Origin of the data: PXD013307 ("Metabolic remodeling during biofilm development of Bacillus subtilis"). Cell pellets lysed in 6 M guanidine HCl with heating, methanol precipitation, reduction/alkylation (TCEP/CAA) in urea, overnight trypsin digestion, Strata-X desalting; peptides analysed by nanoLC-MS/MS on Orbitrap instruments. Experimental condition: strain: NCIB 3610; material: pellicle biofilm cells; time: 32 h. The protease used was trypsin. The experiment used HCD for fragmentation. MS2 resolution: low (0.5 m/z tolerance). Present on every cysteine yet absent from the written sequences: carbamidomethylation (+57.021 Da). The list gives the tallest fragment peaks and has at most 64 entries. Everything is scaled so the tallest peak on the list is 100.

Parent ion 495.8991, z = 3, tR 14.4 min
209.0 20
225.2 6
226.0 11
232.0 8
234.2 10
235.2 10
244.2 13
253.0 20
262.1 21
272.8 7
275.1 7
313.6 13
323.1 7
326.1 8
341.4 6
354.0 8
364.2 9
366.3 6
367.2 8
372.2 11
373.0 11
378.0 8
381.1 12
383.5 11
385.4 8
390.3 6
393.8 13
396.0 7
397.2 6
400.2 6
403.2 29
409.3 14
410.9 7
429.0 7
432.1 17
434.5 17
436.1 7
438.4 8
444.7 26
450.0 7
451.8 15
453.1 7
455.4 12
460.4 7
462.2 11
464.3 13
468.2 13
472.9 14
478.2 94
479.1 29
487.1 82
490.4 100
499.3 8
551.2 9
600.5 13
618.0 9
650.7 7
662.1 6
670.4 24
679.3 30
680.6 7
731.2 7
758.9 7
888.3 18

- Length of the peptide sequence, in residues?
  The peptide has 13 residues.

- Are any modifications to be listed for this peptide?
  No, none.

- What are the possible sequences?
  KGTADEEHEVQDK
Confidence in the match: secure
Also possible: none

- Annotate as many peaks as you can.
  262.1 = y2, 390.3 = y3, 600.5 = y10 2+, 650.7 = y11 2+, 679.3 = y12 2+, 731.2 = b7, 499.3 = b9 2+, 244.2 = y2-H2O, 372.2 = y3-H2O, 670.4 = b12 2+ or y12-H2O 2+

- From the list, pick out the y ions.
  y2, y3, y10, y11 and y12.

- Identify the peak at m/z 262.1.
  m/z 262.1 = y2; the last 2 residues (DK), charge 1+.

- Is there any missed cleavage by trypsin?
  The enzyme failed to cut after K1, giving a count of 1.

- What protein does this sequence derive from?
  Uncharacterized PIN and TRAM-domain containing protein YacL (yacL, Q06754), residues 153 to 165.